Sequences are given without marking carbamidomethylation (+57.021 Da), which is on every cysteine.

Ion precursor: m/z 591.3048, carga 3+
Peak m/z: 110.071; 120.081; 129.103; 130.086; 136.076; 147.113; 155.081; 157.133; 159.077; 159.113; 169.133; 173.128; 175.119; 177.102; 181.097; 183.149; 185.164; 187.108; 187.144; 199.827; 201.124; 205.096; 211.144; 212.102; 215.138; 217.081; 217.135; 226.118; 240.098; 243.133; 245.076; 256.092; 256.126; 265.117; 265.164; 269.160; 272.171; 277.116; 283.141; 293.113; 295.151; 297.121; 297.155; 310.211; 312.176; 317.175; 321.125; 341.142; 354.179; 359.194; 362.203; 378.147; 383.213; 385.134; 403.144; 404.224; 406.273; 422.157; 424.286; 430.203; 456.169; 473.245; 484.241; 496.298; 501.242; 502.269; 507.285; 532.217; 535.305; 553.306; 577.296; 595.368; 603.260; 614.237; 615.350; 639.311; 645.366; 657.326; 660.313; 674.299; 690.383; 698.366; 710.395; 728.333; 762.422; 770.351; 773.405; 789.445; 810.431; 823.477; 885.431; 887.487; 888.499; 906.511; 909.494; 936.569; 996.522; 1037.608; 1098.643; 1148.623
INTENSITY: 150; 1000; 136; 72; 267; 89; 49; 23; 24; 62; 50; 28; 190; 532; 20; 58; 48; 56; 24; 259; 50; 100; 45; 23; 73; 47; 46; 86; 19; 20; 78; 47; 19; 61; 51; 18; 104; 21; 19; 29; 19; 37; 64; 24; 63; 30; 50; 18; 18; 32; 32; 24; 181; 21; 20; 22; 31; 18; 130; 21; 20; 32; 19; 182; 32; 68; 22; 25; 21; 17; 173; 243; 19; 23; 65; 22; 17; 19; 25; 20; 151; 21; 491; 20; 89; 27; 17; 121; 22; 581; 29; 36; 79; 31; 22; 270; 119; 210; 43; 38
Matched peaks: 120.081 [immonium F]; 823.477 [y7]; 177.102 [a2]; 710.395 [y6]; 936.569 [y8]; 595.368 [y5]; 1037.608 [y9]; 175.119 [y1]; 496.298 [y4]; 383.213 [y3]; 110.071 [immonium H]; 205.096 [b2]; 245.076 [DE internal]; 215.138 [TI internal]; 312.176 [y2]; 217.081 [TD internal]; 1148.623 [y10-NH3]; 159.077 [GT internal]; 187.144 [TI-CO internal]; 403.144 [GTDE internal]; 295.151 [y2-NH3]
Interpretation: GFGTDEQTIIDVLAHR, probability 99%
PTMs: none
Molecular formula: C77H122N22O26
Theoretical neutral mass: 1770.8901 Da
Precursor error: +1.4 ppm
Taxon: Apis mellifera

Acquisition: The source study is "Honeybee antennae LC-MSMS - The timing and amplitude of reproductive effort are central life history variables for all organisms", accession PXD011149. Derived from Apis mellifera. The digest was prepared with trypsin. The measurements were made on Q Exactive.